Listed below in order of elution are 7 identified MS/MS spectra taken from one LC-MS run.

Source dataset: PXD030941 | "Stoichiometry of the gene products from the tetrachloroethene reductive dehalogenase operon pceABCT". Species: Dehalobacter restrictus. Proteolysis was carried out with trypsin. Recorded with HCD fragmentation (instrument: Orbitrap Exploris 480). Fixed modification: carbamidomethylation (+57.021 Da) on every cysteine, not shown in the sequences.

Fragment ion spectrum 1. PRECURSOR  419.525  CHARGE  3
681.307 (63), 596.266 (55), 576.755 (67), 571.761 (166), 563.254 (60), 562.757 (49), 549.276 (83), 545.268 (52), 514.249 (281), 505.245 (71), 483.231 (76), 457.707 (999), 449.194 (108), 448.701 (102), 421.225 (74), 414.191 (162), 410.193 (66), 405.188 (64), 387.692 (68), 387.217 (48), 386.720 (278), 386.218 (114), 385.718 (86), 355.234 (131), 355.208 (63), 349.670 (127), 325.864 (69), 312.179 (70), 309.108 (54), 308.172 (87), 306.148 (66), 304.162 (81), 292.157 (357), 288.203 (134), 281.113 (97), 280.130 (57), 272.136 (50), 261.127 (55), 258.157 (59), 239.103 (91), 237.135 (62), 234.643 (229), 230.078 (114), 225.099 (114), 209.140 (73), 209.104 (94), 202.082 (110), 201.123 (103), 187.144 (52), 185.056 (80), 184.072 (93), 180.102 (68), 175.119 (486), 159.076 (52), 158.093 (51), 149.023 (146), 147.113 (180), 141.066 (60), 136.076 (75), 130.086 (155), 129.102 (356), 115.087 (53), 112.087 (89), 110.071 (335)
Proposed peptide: NDLSEDDRHR (0.99)
Chemical formula: C48H77N19O21 | Monoisotopic mass: 1255.5541 Da
Explained peaks:
681.307 (63) "y(5)-NH3+", 596.266 (55) "none", 576.755 (67) "none", 571.761 (166) "y(9)++", 563.254 (60) "y(9)-NH3++", 562.757 (49) "y(9)-H2O++", 549.276 (83) "none", 545.268 (52) "none", 514.249 (281) "y(8)++", 505.245 (71) "y(8)-H2O++", 483.231 (76) "none", 457.707 (999) "y(7)++", 449.194 (108) "y(7)-NH3++", 448.701 (102) "y(7)-H2O++", 421.225 (74) "none", 414.191 (162) "y(6)++", 410.193 (66) "none", 405.188 (64) "y(6)-H2O++", 387.692 (68) "none", 387.217 (48) "none", 386.720 (278) "none", 386.218 (114) "none", 385.718 (86) "none", 355.234 (131) "none", 355.208 (63) "none", 349.670 (127) "y(5)++", 325.864 (69) "none", 312.179 (70) "y(2)+", 309.108 (54) "none", 308.172 (87) "none", 306.148 (66) "none", 304.162 (81) "none", 292.157 (357) "y(4)++", 288.203 (134) "none", 281.113 (97) "none", 280.130 (57) "none", 272.136 (50) "int(DR)", 261.127 (55) "none", 258.157 (59) "none", 239.103 (91) "none", 237.135 (62) "none", 234.643 (229) "y(3)++", 230.078 (114) "b(2)+", 225.099 (114) "none", 209.140 (73) "none", 209.104 (94) "none", 202.082 (110) "a(2)+", 201.123 (103) "int(LS)", 187.144 (52) "none", 185.056 (80) "none", 184.072 (93) "none", 180.102 (68) "none", 175.119 (486) "y(1)+", 159.076 (52) "none", 158.093 (51) "y(1)-NH3+", 149.023 (146) "none", 147.113 (180) "none", 141.066 (60) "none", 136.076 (75) "none", 130.086 (155) "none", 129.102 (356) "none", 115.087 (53) "none", 112.087 (89) "imm(R-NH3)", 110.071 (335) "imm(H)"

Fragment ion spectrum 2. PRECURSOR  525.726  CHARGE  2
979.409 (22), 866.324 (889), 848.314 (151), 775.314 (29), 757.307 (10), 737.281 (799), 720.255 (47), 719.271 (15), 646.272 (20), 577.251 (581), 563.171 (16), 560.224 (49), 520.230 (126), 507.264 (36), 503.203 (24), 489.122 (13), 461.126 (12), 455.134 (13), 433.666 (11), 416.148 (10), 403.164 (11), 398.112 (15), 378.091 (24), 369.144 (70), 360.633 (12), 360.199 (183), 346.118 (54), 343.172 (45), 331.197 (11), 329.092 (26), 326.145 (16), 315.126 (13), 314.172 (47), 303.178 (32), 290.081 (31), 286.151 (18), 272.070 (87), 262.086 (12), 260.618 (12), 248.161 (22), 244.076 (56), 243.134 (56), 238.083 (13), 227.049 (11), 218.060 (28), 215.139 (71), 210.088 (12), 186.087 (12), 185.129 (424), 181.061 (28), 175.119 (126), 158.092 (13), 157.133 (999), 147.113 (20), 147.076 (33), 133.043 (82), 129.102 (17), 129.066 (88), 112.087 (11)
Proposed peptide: ALECGCGQR (0.99)
Chemical formula: C39H67N15O15S2 | Monoisotopic mass: 1049.4382 Da
Explained peaks:
979.409 (22) "y(8)+", 866.324 (889) "y(7)+", 848.314 (151) "y(7)-H2O+", 775.314 (29) "none", 757.307 (10) "none", 737.281 (799) "y(6)+", 720.255 (47) "y(6)-NH3+", 719.271 (15) "none", 646.272 (20) "none", 577.251 (581) "y(5)+", 563.171 (16) "none", 560.224 (49) "y(5)-NH3+", 520.230 (126) "y(4)+", 507.264 (36) "none", 503.203 (24) "y(4)-NH3+", 489.122 (13) "none", 461.126 (12) "none", 455.134 (13) "none", 433.666 (11) "y(7)++", 416.148 (10) "none", 403.164 (11) "int(LEC)", 398.112 (15) "none", 378.091 (24) "int(CGC)", 369.144 (70) "y(6)++", 360.633 (12) "y(6)-NH3++", 360.199 (183) "y(3)+", 346.118 (54) "int(CGQ)", 343.172 (45) "y(3)-NH3+", 331.197 (11) "none", 329.092 (26) "none", 326.145 (16) "none", 315.126 (13) "none", 314.172 (47) "b(3)+", 303.178 (32) "y(2)+", 290.081 (31) "int(EC)", 286.151 (18) "y(2)-NH3+", 272.070 (87) "int(EC-H2O)", 262.086 (12) "int(EC-CO)", 260.618 (12) "y(4)++", 248.161 (22) "none", 244.076 (56) "none", 243.134 (56) "int(LE)", 238.083 (13) "none", 227.049 (11) "none", 218.060 (28) "int(CG)", 215.139 (71) "int(LE-CO)", 210.088 (12) "none", 186.087 (12) "int(GQ)", 185.129 (424) "b(2)+", 181.061 (28) "none", 175.119 (126) "y(1)+", 158.092 (13) "y(1)-NH3+", 157.133 (999) "a(2)+", 147.113 (20) "none", 147.076 (33) "none", 133.043 (82) "imm(C(cam))", 129.102 (17) "none", 129.066 (88) "none", 112.087 (11) "imm(R-NH3)"

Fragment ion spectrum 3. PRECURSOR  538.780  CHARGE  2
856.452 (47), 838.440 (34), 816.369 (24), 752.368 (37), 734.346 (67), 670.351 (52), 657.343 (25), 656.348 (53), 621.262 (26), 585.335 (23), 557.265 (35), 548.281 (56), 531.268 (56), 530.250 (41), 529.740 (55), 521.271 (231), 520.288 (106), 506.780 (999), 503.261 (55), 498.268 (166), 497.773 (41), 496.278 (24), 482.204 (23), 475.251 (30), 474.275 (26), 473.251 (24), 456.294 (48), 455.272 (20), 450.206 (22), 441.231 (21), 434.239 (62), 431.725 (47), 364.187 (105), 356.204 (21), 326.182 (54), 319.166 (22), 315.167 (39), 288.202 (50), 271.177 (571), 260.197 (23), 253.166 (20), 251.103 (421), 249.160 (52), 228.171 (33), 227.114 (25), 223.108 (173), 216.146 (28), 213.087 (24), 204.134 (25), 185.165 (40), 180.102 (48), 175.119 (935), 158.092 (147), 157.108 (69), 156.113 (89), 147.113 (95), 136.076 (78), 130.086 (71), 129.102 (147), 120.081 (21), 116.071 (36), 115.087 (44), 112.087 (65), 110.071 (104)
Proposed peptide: RSM(+15.99)TELPAR (0.98)
Chemical formula: C43H77N15O15S | Monoisotopic mass: 1075.5444 Da
Explained peaks:
856.452 (47) "y(8)-CH4SO+", 838.440 (34) "b(8)-CH4SO+", 816.369 (24) "none", 752.368 (37) "none", 734.346 (67) "b(6)+", 670.351 (52) "b(6)-CH4SO+", 657.343 (25) "none", 656.348 (53) "none", 621.262 (26) "b(5)+", 585.335 (23) "y(5)+", 557.265 (35) "b(5)-CH4SO+", 548.281 (56) "none", 531.268 (56) "none", 530.250 (41) "none", 529.740 (55) "none", 521.271 (231) "none", 520.288 (106) "none", 506.780 (999) "p-CH4SO++", 503.261 (55) "none", 498.268 (166) "none", 497.773 (41) "none", 496.278 (24) "none", 482.204 (23) "none", 475.251 (30) "none", 474.275 (26) "none", 473.251 (24) "none", 456.294 (48) "y(4)+", 455.272 (20) "none", 450.206 (22) "none", 441.231 (21) "int(TELP)", 434.239 (62) "none", 431.725 (47) "none", 364.187 (105) "none", 356.204 (21) "none", 326.182 (54) "y(3)-NH3+", 319.166 (22) "none", 315.167 (39) "none", 288.202 (50) "none", 271.177 (571) "none", 260.197 (23) "none", 253.166 (20) "none", 251.103 (421) "none", 249.160 (52) "none", 228.171 (33) "none", 227.114 (25) "b(2)-NH3+", 223.108 (173) "none", 216.146 (28) "a(2)+", 213.087 (24) "none", 204.134 (25) "none", 185.165 (40) "none", 180.102 (48) "none", 175.119 (935) "y(1)+", 158.092 (147) "y(1)-NH3+", 157.108 (69) "y(1)-H2O+", 156.113 (89) "none", 147.113 (95) "none", 136.076 (78) "none", 130.086 (71) "none", 129.102 (147) "none", 120.081 (21) "none", 116.071 (36) "none", 115.087 (44) "none", 112.087 (65) "imm(R-NH3)", 110.071 (104) "none"

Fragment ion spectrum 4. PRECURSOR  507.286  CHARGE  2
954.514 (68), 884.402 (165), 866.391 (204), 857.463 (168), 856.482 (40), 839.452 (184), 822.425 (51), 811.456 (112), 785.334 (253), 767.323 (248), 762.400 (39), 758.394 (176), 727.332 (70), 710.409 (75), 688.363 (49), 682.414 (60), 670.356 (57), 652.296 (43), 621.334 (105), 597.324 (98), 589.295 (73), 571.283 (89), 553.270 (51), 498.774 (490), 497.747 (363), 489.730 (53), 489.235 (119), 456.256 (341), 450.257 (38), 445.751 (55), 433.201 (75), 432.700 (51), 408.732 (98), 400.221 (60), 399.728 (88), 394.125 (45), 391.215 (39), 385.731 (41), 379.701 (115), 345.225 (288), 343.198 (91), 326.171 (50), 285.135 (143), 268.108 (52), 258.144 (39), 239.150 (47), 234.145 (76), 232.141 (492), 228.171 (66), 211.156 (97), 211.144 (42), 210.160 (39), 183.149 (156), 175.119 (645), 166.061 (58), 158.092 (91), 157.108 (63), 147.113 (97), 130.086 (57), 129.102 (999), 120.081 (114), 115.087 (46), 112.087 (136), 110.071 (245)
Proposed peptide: RVHGFLER (0.99)
Chemical formula: C45H72N16O11 | Monoisotopic mass: 1012.5566 Da
Explained peaks:
954.514 (68) "none", 884.402 (165) "none", 866.391 (204) "none", 857.463 (168) "y(7)+", 856.482 (40) "none", 839.452 (184) "b(7)+", 822.425 (51) "b(7)-NH3+", 811.456 (112) "a(7)+", 785.334 (253) "none", 767.323 (248) "none", 762.400 (39) "none", 758.394 (176) "y(6)+", 727.332 (70) "none", 710.409 (75) "b(6)+", 688.363 (49) "none", 682.414 (60) "a(6)+", 670.356 (57) "none", 652.296 (43) "none", 621.334 (105) "y(5)+", 597.324 (98) "b(5)+", 589.295 (73) "none", 571.283 (89) "none", 553.270 (51) "none", 498.774 (490) "p-NH3++", 497.747 (363) "none", 489.730 (53) "none", 489.235 (119) "none", 456.256 (341) "none", 450.257 (38) "b(4)+", 445.751 (55) "none", 433.201 (75) "none", 432.700 (51) "none", 408.732 (98) "none", 400.221 (60) "y(3)-NH3+", 399.728 (88) "none", 394.125 (45) "none", 391.215 (39) "none", 385.731 (41) "none", 379.701 (115) "y(6)++", 345.225 (288) "none", 343.198 (91) "none", 326.171 (50) "none", 285.135 (143) "none", 268.108 (52) "none", 258.144 (39) "none", 239.150 (47) "b(2)-NH3+", 234.145 (76) "none", 232.141 (492) "none", 228.171 (66) "none", 211.156 (97) "none", 211.144 (42) "none", 210.160 (39) "none", 183.149 (156) "none", 175.119 (645) "y(1)+", 166.061 (58) "none", 158.092 (91) "y(1)-NH3+", 157.108 (63) "y(1)-H2O+", 147.113 (97) "none", 130.086 (57) "none", 129.102 (999) "none", 120.081 (114) "imm(F)", 115.087 (46) "none", 112.087 (136) "imm(R-NH3)", 110.071 (245) "imm(H)"

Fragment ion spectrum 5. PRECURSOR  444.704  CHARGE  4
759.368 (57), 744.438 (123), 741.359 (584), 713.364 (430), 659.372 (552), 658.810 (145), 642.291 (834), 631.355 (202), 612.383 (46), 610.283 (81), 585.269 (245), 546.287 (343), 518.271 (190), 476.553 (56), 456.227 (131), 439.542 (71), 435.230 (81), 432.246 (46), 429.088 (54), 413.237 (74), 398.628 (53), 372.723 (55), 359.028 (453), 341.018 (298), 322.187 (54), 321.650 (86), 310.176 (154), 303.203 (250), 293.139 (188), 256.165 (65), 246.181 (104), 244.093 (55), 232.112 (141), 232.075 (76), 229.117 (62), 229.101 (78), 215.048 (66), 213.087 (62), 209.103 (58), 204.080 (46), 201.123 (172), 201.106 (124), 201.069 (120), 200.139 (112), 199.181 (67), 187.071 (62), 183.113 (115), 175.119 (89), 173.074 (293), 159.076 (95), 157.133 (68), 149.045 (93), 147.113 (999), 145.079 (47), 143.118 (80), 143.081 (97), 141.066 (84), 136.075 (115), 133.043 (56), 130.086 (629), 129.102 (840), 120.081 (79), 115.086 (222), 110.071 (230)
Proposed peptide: ACVEPDADKDDHLYK (0.90)
Chemical formula: C75H114N20O28S | Monoisotopic mass: 1774.7832 Da
Explained peaks:
759.368 (57) "none", 744.438 (123) "none", 741.359 (584) "none", 713.364 (430) "none", 659.372 (552) "none", 658.810 (145) "y(11)++", 642.291 (834) "none", 631.355 (202) "none", 612.383 (46) "none", 610.283 (81) "y(10)++", 585.269 (245) "none", 546.287 (343) "none", 518.271 (190) "none", 476.553 (56) "none", 456.227 (131) "none", 439.542 (71) "y(11)+++", 435.230 (81) "none", 432.246 (46) "none", 429.088 (54) "none", 413.237 (74) "none", 398.628 (53) "none", 372.723 (55) "none", 359.028 (453) "none", 341.018 (298) "none", 322.187 (54) "none", 321.650 (86) "none", 310.176 (154) "y(2)+", 303.203 (250) "none", 293.139 (188) "none", 256.165 (65) "none", 246.181 (104) "none", 244.093 (55) "none", 232.112 (141) "none", 232.075 (76) "b(2)+", 229.117 (62) "none", 229.101 (78) "none", 215.048 (66) "none", 213.087 (62) "none", 209.103 (58) "none", 204.080 (46) "a(2)+", 201.123 (172) "none", 201.106 (124) "none", 201.069 (120) "none", 200.139 (112) "none", 199.181 (67) "none", 187.071 (62) "none", 183.113 (115) "none", 175.119 (89) "none", 173.074 (293) "none", 159.076 (95) "none", 157.133 (68) "none", 149.045 (93) "none", 147.113 (999) "y(1)+", 145.079 (47) "none", 143.118 (80) "none", 143.081 (97) "none", 141.066 (84) "none", 136.075 (115) "imm(Y)", 133.043 (56) "imm(C(cam))", 130.086 (629) "y(1)-NH3+", 129.102 (840) "y(1)-H2O+", 120.081 (79) "none", 115.086 (222) "none", 110.071 (230) "imm(H)"

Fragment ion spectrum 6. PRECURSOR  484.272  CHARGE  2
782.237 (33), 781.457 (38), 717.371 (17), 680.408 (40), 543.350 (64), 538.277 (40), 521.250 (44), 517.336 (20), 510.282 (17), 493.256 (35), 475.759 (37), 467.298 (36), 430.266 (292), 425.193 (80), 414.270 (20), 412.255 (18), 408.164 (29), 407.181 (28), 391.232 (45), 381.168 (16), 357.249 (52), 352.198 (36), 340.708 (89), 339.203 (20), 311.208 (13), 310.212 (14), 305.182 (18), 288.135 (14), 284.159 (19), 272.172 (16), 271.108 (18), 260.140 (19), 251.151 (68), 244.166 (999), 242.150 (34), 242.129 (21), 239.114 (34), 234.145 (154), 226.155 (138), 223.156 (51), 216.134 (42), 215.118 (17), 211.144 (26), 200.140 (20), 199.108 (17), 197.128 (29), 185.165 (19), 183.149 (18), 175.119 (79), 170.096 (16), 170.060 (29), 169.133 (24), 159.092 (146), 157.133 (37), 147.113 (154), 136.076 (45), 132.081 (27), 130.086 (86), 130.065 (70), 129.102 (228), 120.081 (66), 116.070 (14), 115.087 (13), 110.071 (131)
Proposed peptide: WTHIPVSK (0.99)
Chemical formula: C46H70N12O11 | Monoisotopic mass: 966.5287 Da
Explained peaks:
782.237 (33) "none", 781.457 (38) "y(7)+", 717.371 (17) "none", 680.408 (40) "y(6)+", 543.350 (64) "y(5)+", 538.277 (40) "b(4)+", 521.250 (44) "none", 517.336 (20) "none", 510.282 (17) "a(4)+", 493.256 (35) "none", 475.759 (37) "p-NH3++", 467.298 (36) "none", 430.266 (292) "y(4)+", 425.193 (80) "b(3)+", 414.270 (20) "none", 412.255 (18) "y(4)-H2O+", 408.164 (29) "none", 407.181 (28) "b(3)-H2O+", 391.232 (45) "y(7)++", 381.168 (16) "none", 357.249 (52) "none", 352.198 (36) "int(THI)", 340.708 (89) "y(6)++", 339.203 (20) "none", 311.208 (13) "none", 310.212 (14) "int(IPV)", 305.182 (18) "none", 288.135 (14) "b(2)+", 284.159 (19) "int(PVS)", 272.172 (16) "none", 271.108 (18) "none", 260.140 (19) "a(2)+", 251.151 (68) "none", 244.166 (999) "none", 242.150 (34) "none", 242.129 (21) "none", 239.114 (34) "none", 234.145 (154) "y(2)+", 226.155 (138) "none", 223.156 (51) "none", 216.134 (42) "y(2)-H2O+", 215.118 (17) "none", 211.144 (26) "none", 200.140 (20) "none", 199.108 (17) "none", 197.128 (29) "none", 185.165 (19) "none", 183.149 (18) "none", 175.119 (79) "none", 170.096 (16) "none", 170.060 (29) "none", 169.133 (24) "none", 159.092 (146) "imm(W)", 157.133 (37) "none", 147.113 (154) "y(1)+", 136.076 (45) "none", 132.081 (27) "none", 130.086 (86) "y(1)-NH3+", 130.065 (70) "none", 129.102 (228) "y(1)-H2O+", 120.081 (66) "none", 116.070 (14) "none", 115.087 (13) "none", 110.071 (131) "imm(H)"

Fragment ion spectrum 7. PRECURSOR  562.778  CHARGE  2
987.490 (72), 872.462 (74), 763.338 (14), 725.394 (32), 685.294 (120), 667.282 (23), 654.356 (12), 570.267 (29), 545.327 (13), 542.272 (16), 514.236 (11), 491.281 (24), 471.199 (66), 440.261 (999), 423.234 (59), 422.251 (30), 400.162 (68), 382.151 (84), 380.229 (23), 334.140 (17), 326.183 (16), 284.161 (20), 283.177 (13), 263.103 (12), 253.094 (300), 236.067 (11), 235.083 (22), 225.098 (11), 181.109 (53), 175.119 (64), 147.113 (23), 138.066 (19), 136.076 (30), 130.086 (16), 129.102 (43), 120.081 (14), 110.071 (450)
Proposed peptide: HDFAVDPPAR (0.99)
Chemical formula: C50H73N15O15 | Monoisotopic mass: 1123.5411 Da
Explained peaks:
987.490 (72) "y(9)+", 872.462 (74) "y(8)+", 763.338 (14) "none", 725.394 (32) "y(7)+", 685.294 (120) "b(6)+", 667.282 (23) "b(6)-H2O+", 654.356 (12) "y(6)+", 570.267 (29) "b(5)+", 545.327 (13) "none", 542.272 (16) "a(5)+", 514.236 (11) "none", 491.281 (24) "none", 471.199 (66) "b(4)+", 440.261 (999) "y(4)+", 423.234 (59) "y(4)-NH3+", 422.251 (30) "y(4)-H2O+", 400.162 (68) "b(3)+", 382.151 (84) "b(3)-H2O+", 380.229 (23) "none", 334.140 (17) "int(DFA)", 326.183 (16) "y(3)-NH3+", 284.161 (20) "none", 283.177 (13) "none", 263.103 (12) "int(DF)", 253.094 (300) "b(2)+", 236.067 (11) "none", 235.083 (22) "b(2)-H2O+", 225.098 (11) "a(2)+", 181.109 (53) "none", 175.119 (64) "y(1)+", 147.113 (23) "none", 138.066 (19) "none", 136.076 (30) "none", 130.086 (16) "none", 129.102 (43) "none", 120.081 (14) "imm(F)", 110.071 (450) "imm(H)"